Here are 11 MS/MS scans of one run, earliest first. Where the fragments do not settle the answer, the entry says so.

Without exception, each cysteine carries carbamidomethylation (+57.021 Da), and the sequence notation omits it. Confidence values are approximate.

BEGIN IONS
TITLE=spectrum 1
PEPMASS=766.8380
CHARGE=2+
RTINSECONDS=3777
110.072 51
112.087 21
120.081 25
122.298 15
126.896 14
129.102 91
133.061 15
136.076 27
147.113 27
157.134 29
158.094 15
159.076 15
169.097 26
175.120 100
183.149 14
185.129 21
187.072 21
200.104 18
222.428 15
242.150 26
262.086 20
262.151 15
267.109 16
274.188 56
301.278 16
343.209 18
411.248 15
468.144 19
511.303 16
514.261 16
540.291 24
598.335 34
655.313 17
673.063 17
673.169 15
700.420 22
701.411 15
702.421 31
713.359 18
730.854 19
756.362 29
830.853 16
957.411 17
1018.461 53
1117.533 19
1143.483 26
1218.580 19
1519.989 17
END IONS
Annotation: 112.087 [imm. R-NH3]; 157.134 [a2]; 158.094 [y1-NH3]; 175.120 [y1]; 185.129 [b2]; 242.150 [b3]; 262.086 [int(GM(ox)G)]; 343.209 [y3]; 511.303 [y5]; 598.335 [y6]; 713.359 [y7]; 1143.483 [y11]
Ranking:
#1 LAGM(ox)GEEDDSPAPAR selected as M+1 (confidence 0.99)
PTMs: oxidation on M4
Monoisotopic mass: 1530.6620 Da
Explained intensity: 29%

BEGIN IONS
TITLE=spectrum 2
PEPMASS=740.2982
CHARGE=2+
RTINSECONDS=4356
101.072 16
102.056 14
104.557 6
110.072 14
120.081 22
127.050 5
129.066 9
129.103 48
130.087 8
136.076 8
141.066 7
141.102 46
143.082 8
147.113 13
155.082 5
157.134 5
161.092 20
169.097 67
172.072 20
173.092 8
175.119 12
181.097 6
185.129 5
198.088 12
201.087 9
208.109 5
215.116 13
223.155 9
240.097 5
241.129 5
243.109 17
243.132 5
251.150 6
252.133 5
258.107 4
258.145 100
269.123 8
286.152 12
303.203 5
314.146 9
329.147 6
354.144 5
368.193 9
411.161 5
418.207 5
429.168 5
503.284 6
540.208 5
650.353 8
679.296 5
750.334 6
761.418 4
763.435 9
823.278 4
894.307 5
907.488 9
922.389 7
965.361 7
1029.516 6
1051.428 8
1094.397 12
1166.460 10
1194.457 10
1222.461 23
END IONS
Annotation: 101.072 [imm. Q]; 102.056 [imm. E]; 143.082 [y2-H2O]; 161.092 [y2]; 172.072 [b3]; 215.116 [a4]; 243.109 [b4]; 258.107 [int(AAD)]; 258.145 [y3]; 286.152 [a5]; 314.146 [b5]; 329.147 [int(AEQ)]; 368.193 [y4-H2O]; 411.161 [b6-H2O]; 429.168 [b6]; 540.208 [b7-H2O]; 823.278 [b10]; 922.389 [y10]; 965.361 [b12]; 1051.428 [y11]; 1094.397 [b13]; 1166.460 [y12]; 1194.457 [a14]; 1222.461 [b14]
Ranking:
#1 GGGAADEGDAAAEQPAA and a sodium ion in place of a proton (+21.982 Da), position not fixed by the fragments (confidence 0.90)

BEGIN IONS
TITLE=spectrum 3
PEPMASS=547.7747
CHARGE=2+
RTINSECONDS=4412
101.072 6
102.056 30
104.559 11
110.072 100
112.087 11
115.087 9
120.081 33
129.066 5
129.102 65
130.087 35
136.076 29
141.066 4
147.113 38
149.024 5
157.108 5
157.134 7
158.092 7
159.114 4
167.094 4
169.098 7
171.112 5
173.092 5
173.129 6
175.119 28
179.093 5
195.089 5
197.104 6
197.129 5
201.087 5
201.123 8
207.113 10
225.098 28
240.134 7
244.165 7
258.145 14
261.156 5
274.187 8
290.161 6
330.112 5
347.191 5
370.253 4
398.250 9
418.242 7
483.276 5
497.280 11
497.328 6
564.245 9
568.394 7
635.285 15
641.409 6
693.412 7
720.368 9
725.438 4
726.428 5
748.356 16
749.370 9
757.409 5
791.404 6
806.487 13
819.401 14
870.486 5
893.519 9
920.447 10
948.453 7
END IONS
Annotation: 102.056 [imm. E]; 112.087 [imm. R-NH3]; 129.102 [y1-H2O]; 130.087 [y1-NH3]; 136.076 [imm. Y]; 147.113 [y1]; 258.145 [y2-H2O]; 347.191 [y3]; 564.245 [b4]; 635.285 [b5]; 720.368 [a6]; 748.356 [b6]; 791.404 [a7]; 819.401 [b7]; 920.447 [a8]; 948.453 [b8]
Ranking:
#1 (fo)-SRYEALAEK (confidence 0.60)

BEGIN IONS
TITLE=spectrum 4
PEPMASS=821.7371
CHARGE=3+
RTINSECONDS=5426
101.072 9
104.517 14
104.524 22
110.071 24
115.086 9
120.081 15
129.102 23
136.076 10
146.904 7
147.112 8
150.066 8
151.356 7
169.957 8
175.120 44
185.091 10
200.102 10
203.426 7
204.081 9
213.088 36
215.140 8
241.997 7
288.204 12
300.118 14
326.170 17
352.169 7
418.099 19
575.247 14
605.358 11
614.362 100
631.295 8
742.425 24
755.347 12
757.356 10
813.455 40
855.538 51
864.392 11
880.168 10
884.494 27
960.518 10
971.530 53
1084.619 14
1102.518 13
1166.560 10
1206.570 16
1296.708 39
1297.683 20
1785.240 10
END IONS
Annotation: 101.072 [imm. Q]; 175.120 [y1]; 185.091 [int(SP)]; 200.102 [int(AQ)]; 213.088 [int(PD)]; 288.204 [y2]; 300.118 [int(SPD)]; 326.170 [int(PDI)]; 575.247 [b10-NH3++]; 614.362 [y6]; 742.425 [y7]; 813.455 [y8]; 864.392 [b7]; 884.494 [y9]; 971.530 [y10]; 1084.619 [y11]; 1102.518 [b10-CH4SO]; 1296.708 [y13]
Ranking:
#1 M(ox)RKDETSNTSPDISAAQPASALR selected as M+1 (confidence 0.90)
PTMs: oxidation on M1
Monoisotopic mass: 2461.1867 Da
Explained intensity: 56%

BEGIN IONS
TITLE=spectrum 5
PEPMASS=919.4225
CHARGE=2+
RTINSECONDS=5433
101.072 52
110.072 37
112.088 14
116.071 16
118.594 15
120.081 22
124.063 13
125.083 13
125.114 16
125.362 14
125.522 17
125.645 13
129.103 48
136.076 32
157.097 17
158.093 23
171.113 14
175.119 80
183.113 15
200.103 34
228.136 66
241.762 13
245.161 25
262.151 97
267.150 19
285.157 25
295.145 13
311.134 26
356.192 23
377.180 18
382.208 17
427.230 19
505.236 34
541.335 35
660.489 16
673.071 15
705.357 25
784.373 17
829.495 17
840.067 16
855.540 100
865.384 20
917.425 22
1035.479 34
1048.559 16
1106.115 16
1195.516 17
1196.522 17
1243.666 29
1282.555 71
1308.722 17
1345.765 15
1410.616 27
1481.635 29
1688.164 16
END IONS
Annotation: 101.072 [a2]; 112.088 [imm. R-NH3]; 129.103 [int(GV-CO)]; 157.097 [int(GV)]; 158.093 [y1-NH3]; 171.113 [int(GL)]; 175.119 [y1]; 200.103 [int(QA)]; 228.136 [b3]; 262.151 [y2]; 285.157 [int(GVQ)]; 356.192 [b4]; 377.180 [y3]; 427.230 [b5]; 505.236 [y4]; 705.357 [y6]; 865.384 [y7]; 1035.479 [y9]; 1195.516 [y10]; 1196.522 [y10 isotope]; 1282.555 [y11]; 1410.616 [y12]; 1481.635 [y13]
Ranking:
#1 AGVQAQSCGLCTVQDSR selected as M+1 (confidence 0.99)
PTMs: only the fixed ones
Monoisotopic mass: 1835.8254 Da
Explained intensity: 54%

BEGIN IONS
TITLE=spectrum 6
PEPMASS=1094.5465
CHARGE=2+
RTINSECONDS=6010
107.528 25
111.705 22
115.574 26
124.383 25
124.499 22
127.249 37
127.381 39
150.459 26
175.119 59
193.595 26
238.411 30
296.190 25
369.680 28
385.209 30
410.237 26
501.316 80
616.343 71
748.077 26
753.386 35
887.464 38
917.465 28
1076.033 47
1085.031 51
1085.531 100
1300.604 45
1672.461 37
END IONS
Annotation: 175.119 [y1]; 385.209 [b4]; 501.316 [y4]; 616.343 [y5]; 887.464 [y7]; 1085.031 [parent-NH3++]; 1085.531 [parent-NH3++ isotope]
Ranking:
#1 AEIAQIESGERDRDDNVLR selected as M+2 (confidence 0.85)
PTMs: none
Monoisotopic mass: 2185.0723 Da
Explained intensity: 43%

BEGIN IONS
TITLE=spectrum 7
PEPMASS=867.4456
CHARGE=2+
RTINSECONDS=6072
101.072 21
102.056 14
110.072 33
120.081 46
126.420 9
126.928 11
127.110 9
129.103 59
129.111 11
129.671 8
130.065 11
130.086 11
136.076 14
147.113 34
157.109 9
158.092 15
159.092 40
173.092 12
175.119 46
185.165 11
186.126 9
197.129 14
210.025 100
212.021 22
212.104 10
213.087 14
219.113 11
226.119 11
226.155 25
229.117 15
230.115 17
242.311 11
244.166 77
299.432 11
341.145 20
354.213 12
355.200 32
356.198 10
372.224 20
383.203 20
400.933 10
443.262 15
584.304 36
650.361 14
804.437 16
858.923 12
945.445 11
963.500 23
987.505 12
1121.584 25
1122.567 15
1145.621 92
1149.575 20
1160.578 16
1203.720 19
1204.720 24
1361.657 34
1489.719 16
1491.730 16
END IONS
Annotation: 101.072 [imm. Q]; 102.056 [imm. E]; 129.103 [y1-H2O]; 130.086 [y1-NH3]; 147.113 [y1]; 159.092 [imm. W]; 226.155 [y2-H2O]; 244.166 [y2]; 341.145 [int(PDQ)]; 354.213 [y3-H2O]; 355.200 [y3-NH3]; 372.224 [y3]; 383.203 [b3]; 584.304 [y5]; 650.361 [b6]; 963.500 [b9]; 1121.584 [a10]; 1149.575 [b10]; 1361.657 [b12]; 1489.719 [b13]
Ranking:
#1 RPEAPVQANWPDQPK selected as M+1 (confidence 0.99)
PTMs: none
Monoisotopic mass: 1731.8693 Da
Explained intensity: 42%

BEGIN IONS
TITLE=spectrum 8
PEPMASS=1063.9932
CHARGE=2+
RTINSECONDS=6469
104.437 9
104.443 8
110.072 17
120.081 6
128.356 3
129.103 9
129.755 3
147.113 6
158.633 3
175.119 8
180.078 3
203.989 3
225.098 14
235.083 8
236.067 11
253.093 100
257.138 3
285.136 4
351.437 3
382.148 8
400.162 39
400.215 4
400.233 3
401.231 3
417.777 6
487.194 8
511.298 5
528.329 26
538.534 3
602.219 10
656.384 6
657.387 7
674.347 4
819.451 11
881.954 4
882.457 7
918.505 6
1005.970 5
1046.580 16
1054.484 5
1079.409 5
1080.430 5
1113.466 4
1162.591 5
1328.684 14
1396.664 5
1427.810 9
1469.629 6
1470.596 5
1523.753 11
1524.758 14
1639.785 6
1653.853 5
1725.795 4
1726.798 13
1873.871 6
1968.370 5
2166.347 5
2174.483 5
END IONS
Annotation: 110.072 [imm. H]; 120.081 [imm. F]; 129.103 [y1-H2O]; 147.113 [y1]; 225.098 [a2]; 235.083 [b2-H2O]; 253.093 [b2]; 257.138 [int(HF-CO)]; 285.136 [int(HF)]; 382.148 [b3-H2O]; 400.162 [b3]; 487.194 [b4]; 511.298 [y4-NH3]; 528.329 [y4]; 602.219 [b5]; 656.384 [y5]; 657.387 [y5 isotope]; 819.451 [y6]; 918.505 [y7]; 1005.970 [y17++]; 1054.484 [parent-H2O++]; 1079.409 [b10]; 1162.591 [y9]; 1470.596 [b13]; 1524.758 [y13]; 1639.785 [y14]; 1726.798 [y15]; 1873.871 [y16]
Ranking:
#1 DHFSDGGTFDQ(deam)VYQPQRK selected as M+1 (confidence 0.85)
PTMs: deamidation on Q11
Monoisotopic mass: 2124.9501 Da
Explained intensity: 66%

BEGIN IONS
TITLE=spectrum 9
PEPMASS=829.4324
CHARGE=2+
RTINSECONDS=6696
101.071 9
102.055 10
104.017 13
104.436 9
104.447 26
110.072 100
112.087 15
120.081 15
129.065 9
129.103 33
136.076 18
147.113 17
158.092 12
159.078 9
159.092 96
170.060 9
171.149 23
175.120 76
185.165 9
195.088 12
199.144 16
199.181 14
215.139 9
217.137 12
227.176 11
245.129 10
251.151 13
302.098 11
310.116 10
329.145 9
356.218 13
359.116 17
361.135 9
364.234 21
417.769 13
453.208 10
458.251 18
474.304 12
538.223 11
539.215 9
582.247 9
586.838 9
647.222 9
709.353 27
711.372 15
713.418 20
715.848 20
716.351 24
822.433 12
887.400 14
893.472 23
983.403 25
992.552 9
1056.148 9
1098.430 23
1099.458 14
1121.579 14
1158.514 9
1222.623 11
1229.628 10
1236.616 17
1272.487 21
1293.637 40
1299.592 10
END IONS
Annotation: 102.055 [imm. E]; 110.072 [imm. H]; 112.087 [imm. R-NH3]; 158.092 [y1-NH3]; 159.092 [imm. W]; 175.120 [y1]; 195.088 [int(HG)]; 199.181 [a2]; 227.176 [b2]; 251.151 [int(LH)]; 302.098 [int(GDE)]; 310.116 [int(HGD)]; 364.234 [b3]; 458.251 [y3]; 709.353 [y6]; 715.848 [y13++]; 716.351 [y13++ isotope]; 822.433 [y7]; 893.472 [y8]; 992.552 [y9]; 1121.579 [y10]; 1236.616 [y11]; 1293.637 [y12]
Ranking:
#1 LLHGDEVAIGGHPWR selected as M+1 (confidence 0.99)
PTMs: none
Monoisotopic mass: 1655.8532 Da
Explained intensity: 52%

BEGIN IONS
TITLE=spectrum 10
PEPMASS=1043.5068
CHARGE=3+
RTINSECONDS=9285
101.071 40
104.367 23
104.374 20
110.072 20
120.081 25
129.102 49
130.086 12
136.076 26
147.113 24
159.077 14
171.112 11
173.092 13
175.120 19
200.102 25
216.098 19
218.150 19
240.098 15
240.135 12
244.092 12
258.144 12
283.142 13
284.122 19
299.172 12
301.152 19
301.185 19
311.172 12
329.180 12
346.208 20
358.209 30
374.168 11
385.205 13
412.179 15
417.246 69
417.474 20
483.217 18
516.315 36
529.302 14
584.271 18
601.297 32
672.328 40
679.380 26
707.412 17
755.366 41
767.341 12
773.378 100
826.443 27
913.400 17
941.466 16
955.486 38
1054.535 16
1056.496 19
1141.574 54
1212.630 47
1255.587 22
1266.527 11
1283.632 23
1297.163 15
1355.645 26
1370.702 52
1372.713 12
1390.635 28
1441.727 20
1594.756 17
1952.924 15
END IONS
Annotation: 101.071 [imm. Q]; 120.081 [imm. F]; 129.102 [y1-H2O]; 130.086 [y1-NH3]; 136.076 [imm. Y]; 147.113 [y1]; 159.077 [int(AS)]; 171.112 [int(VA)]; 173.092 [b3++]; 200.102 [int(QA)]; 216.098 [int(SQ)]; 218.150 [y2]; 240.135 [int(ASV-H2O)]; 244.092 [int(DQ)]; 258.144 [int(ASV)]; 284.122 [int(PAD)]; 299.172 [int(VAQ)]; 301.152 [b6++]; 329.180 [y3-NH3]; 346.208 [y3]; 374.168 [int(QASS)]; 417.246 [y4]; 483.217 [int(PADQA)]; 516.315 [y5]; 584.271 [b6-NH3]; 601.297 [b6]; 672.328 [b7]; 679.380 [y6]; 755.366 [b8-H2O]; 773.378 [b8]; 826.443 [y7]; 941.466 [b10]; 955.486 [y8]; 1056.496 [b11]; 1141.574 [y10]; 1212.630 [y11]; 1255.587 [b13]; 1355.645 [b27++]; 1370.702 [y13]; 1441.727 [y14]
Ranking:
#1 KTDGQAATPADQASSQQASAASVEFYVAQAK selected as M+2 (confidence 0.98)
PTMs: none
Monoisotopic mass: 3125.4901 Da
Explained intensity: 73%

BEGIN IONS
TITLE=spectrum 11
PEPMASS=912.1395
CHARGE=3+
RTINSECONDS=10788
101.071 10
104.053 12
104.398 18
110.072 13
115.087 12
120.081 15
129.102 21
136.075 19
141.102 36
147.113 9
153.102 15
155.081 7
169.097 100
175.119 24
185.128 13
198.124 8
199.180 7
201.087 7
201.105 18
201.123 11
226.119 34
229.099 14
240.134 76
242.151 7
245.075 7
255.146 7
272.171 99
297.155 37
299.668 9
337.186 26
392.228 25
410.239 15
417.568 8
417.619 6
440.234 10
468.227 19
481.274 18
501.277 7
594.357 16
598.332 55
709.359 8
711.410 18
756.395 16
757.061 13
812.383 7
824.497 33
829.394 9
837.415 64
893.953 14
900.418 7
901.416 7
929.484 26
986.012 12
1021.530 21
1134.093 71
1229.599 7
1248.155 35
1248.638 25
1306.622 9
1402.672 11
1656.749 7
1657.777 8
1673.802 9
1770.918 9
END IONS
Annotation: 101.071 [imm. Q]; 104.053 [imm. M]; 136.075 [imm. Y]; 141.102 [a2]; 155.081 [int(PG)]; 169.097 [b2]; 175.119 [y1]; 185.128 [int(AL)]; 198.124 [int(PQ-CO)]; 201.105 [int(PM-CO)]; 226.119 [int(PQ)]; 229.099 [int(PM)]; 240.134 [b3]; 255.146 [y2-NH3]; 272.171 [y2]; 297.155 [int(PQA)]; 337.186 [b4]; 410.239 [int(PQAL)]; 440.234 [a5]; 468.227 [b5]; 481.274 [int(PQALA)]; 594.357 [int(PQALAL)]; 837.415 [y15++]; 893.953 [y16++]; 929.484 [y17++]; 986.012 [y18++]; 1021.530 [y19++]; 1134.093 [y21++]
Ranking:
#1 PAAPMPQALALPGPTGETNTYRVEPR (confidence 0.90)
PTMs: none
Monoisotopic mass: 2733.3908 Da
Error: +2.1 ppm
Explained intensity: 63%

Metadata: Sampled organism(s): Bordetella bronchiseptica. The study examines how Bordetella species cope with copper excess. Bacteria grown in Stainer-Scholte medium with or without 2 mM CuSO4 were analysed by shotgun proteomics of soluble and insoluble fractions to find copper-induced proteins. Digested with trypsin. The experiment used Q Exactive as its mass spectrometer.